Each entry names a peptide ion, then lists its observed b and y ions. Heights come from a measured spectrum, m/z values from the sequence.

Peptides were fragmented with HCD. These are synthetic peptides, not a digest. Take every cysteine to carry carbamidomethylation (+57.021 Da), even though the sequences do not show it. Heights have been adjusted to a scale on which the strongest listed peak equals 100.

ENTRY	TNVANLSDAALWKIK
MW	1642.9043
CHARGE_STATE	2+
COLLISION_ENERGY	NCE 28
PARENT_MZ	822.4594
Product m/z | Relative intensity | ion
147.11 | 11 | y1
216.10 | 100 | b2
260.20 | 15 | y2
315.17 | 62 | b3
386.20 | 24 | b4
388.29 | 20 | y3
500.25 | 14 | b5
572.84 | 4 | y10++
574.37 | 19 | y4
613.33 | 22 | b6
629.86 | 8 | y11++
665.38 | 19 | y12++
687.46 | 10 | y5
714.91 | 31 | y13++
758.49 | 9 | y6
771.94 | 5 | y14++
815.39 | 5 | b8
829.53 | 27 | y7
944.56 | 22 | y8
957.46 | 6 | b10
1031.59 | 85 | y9
1070.55 | 10 | b11
1144.67 | 35 | y10
1258.72 | 55 | y11
1329.75 | 60 | y12
1428.82 | 10 | y13
1497.81 | 5 | b14
END

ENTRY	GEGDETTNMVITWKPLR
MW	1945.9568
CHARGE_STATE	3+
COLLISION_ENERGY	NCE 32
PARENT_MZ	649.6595
Product m/z | Relative intensity | ion
175.12 | 16 | y1
187.07 | 79 | b2
244.09 | 23 | b3
288.20 | 3 | y2
350.22 | 4 | y5++
359.12 | 4 | b4
385.26 | 80 | y3
400.74 | 15 | y6++
457.28 | 19 | y7++
506.82 | 16 | y8++
513.35 | 46 | y4
572.34 | 21 | y9++
629.36 | 9 | y10++
679.88 | 11 | y11++
699.43 | 47 | y5
730.41 | 14 | y12++
794.93 | 7 | y13++
800.48 | 100 | y6
852.44 | 6 | y14++
880.95 | 35 | y15++
913.56 | 87 | y7
1012.63 | 36 | y8
1143.67 | 16 | y9
1257.71 | 4 | y10
1358.76 | 2 | y11
END

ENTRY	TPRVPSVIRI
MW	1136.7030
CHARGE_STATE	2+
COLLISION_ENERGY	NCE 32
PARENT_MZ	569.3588
Product m/z | Relative intensity | ion
132.10 | 22 | y1
199.11 | 8 | b2
288.20 | 3 | y2
342.72 | 3 | y6++
355.21 | 14 | b3
369.22 | 6 | b7++
401.29 | 3 | y3
454.28 | 11 | b4
470.31 | 19 | y8++
503.81 | 50 | b9++
518.83 | 39 | y9++
587.39 | 6 | y5
638.36 | 6 | b6
684.44 | 100 | y6
737.43 | 39 | b7
783.51 | 39 | y7
850.51 | 28 | b8
END

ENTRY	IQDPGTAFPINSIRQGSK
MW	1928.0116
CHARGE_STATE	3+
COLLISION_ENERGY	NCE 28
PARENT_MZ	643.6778
Product m/z | Relative intensity | ion
147.11 | 7 | y1
242.15 | 21 | b2
357.18 | 17 | b3
550.31 | 10 | y10++
623.85 | 10 | y11++
659.37 | 7 | y12++
709.89 | 10 | y13++
738.40 | 10 | y14++
786.93 | 100 | y15++
844.44 | 48 | y16++
889.48 | 7 | y8
908.47 | 7 | y17++
1099.62 | 21 | y10
1246.69 | 7 | y11
END

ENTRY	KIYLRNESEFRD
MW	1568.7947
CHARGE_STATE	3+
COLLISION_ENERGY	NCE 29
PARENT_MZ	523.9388
Product m/z | Relative intensity | ion
134.04 | 2 | y1
242.19 | 4 | b2
437.21 | 8 | y3
526.74 | 3 | y8++
566.26 | 1 | y4
567.30 | 1 | b9++
583.28 | 9 | y9++
653.29 | 4 | y5
664.82 | 100 | y10++
721.36 | 70 | y11++
896.37 | 1 | y7
END

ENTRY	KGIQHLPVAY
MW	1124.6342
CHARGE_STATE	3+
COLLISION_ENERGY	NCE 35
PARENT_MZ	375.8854
Product m/z | Relative intensity | ion
182.08 | 100 | y1
253.12 | 13 | y2
282.67 | 16 | b5++
299.21 | 1 | b3
339.21 | 30 | b6++
387.73 | 43 | b7++
427.27 | 4 | b4
437.27 | 9 | b8++
564.33 | 40 | b5
677.41 | 50 | b6
873.53 | 1 | b8
END

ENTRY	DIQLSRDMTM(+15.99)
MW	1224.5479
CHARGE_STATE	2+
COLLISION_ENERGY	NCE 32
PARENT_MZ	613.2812
Product m/z | Relative intensity | ion
166.05 | 62 | y1
229.12 | 47 | b2
267.10 | 28 | y2
357.18 | 43 | b3
470.26 | 3 | b4
669.27 | 17 | y5
713.39 | 9 | b6
756.30 | 98 | y6
828.42 | 22 | b7
869.39 | 100 | y7
959.46 | 12 | b8
997.44 | 52 | y8
1060.51 | 9 | b9
END

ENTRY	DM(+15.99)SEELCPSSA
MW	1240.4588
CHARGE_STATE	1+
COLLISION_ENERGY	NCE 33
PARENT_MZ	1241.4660
Product m/z | Relative intensity | ion
177.09 | 5 | y2
263.07 | 62 | b2
264.12 | 11 | y3
350.10 | 33 | b3
361.17 | 100 | y4
479.14 | 39 | b4
521.20 | 78 | y5
608.19 | 73 | b5
721.27 | 42 | b6
881.30 | 10 | b7
END

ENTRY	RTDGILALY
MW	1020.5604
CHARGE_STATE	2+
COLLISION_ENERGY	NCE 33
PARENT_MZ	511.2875
Product m/z | Relative intensity | ion
182.08 | 31 | y1
295.17 | 17 | y2
328.69 | 5 | b6++
364.21 | 2 | b7++
373.18 | 6 | b3
430.20 | 2 | b4
543.29 | 25 | b5
656.37 | 43 | b6
727.41 | 100 | b7
840.49 | 28 | b8
END

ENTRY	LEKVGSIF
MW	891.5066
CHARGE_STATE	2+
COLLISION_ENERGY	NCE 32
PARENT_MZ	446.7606
Product m/z | Relative intensity | ion
166.09 | 100 | y1
243.13 | 18 | b2
279.17 | 6 | y2
371.23 | 7 | b3
423.22 | 4 | y4
470.30 | 9 | b4
522.29 | 3 | y5
527.32 | 5 | b5
614.35 | 30 | b6
650.39 | 42 | y6
727.43 | 8 | b7
779.43 | 23 | y7
END

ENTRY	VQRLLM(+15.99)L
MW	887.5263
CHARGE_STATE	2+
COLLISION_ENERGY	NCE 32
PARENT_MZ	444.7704
Product m/z | Relative intensity | ion
132.10 | 20 | y1
228.13 | 11 | b2
249.16 | 8 | b4++
279.14 | 28 | y2
305.71 | 15 | b5++
379.22 | 5 | b6++
384.24 | 34 | b3
497.32 | 35 | b4
610.40 | 100 | b5
661.41 | 33 | y5
757.44 | 28 | b6
789.47 | 44 | y6
END

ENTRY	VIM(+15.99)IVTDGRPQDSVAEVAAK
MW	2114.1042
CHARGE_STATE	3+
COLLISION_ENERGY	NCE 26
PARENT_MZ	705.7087
Product m/z | Relative intensity | ion
147.11 | 4 | y1
213.16 | 22 | b2
218.15 | 3 | y2
289.19 | 4 | y3
360.20 | 63 | b3
388.26 | 3 | y4
473.28 | 19 | b4
501.28 | 2 | b9++
557.79 | 3 | y11++
572.35 | 8 | b5
588.34 | 2 | y6
635.84 | 2 | y12++
664.35 | 31 | y13++
721.87 | 19 | y14++
772.39 | 95 | y15++
774.44 | 4 | y8
821.92 | 100 | y16++
878.47 | 77 | y17++
951.98 | 64 | y18++
1001.54 | 2 | b9
1008.53 | 1 | y19++
1114.57 | 3 | y11
END